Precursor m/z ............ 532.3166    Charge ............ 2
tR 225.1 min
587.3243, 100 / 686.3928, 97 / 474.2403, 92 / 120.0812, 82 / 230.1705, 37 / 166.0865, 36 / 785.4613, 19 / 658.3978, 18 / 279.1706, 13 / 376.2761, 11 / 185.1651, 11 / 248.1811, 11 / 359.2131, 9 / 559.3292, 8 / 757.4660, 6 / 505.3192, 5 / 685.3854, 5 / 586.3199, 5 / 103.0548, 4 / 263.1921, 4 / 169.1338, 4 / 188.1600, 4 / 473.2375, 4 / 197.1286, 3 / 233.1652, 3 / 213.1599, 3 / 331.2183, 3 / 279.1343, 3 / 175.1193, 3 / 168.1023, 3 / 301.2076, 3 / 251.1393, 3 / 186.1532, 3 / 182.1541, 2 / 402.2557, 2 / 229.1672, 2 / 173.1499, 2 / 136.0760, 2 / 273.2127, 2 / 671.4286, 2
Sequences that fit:
#1 [TMT6plex]-EDLVVIF: 98%
Molecular formula: C48[13C]4H83N8[15N]O14
Calculated monoisotopic mass: 1062.6164 Da
Precursor mass error: +2.1 ppm
Matched intensity: 85%
Cleavages seen: 6 of 6
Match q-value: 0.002
Protein match: CbbX (cbbx, Q4G379)
Specificity: one end was not made by the enzyme
Stretches of unproven order: none
Ion assignments: 587.3243 (b3); 686.3928 (b4); 474.2403 (b2); 120.0812 (immonium F); 230.1705 (cleaved tag); 166.0865 (y1); 785.4613 (b5); 658.3978 (a4); 279.1706 (y2); 185.1651 (int LV-28); 359.2131 (b1); 559.3292 (a3); 757.4660 (a5); 213.1599 (int LV); 331.2183 (a1)

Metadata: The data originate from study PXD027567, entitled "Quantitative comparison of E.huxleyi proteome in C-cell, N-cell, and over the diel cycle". Origin (species): Emiliania huxleyi. Digestion: trypsin. Acquisition details: instrument Q Exactive HF, fragmentation HCD.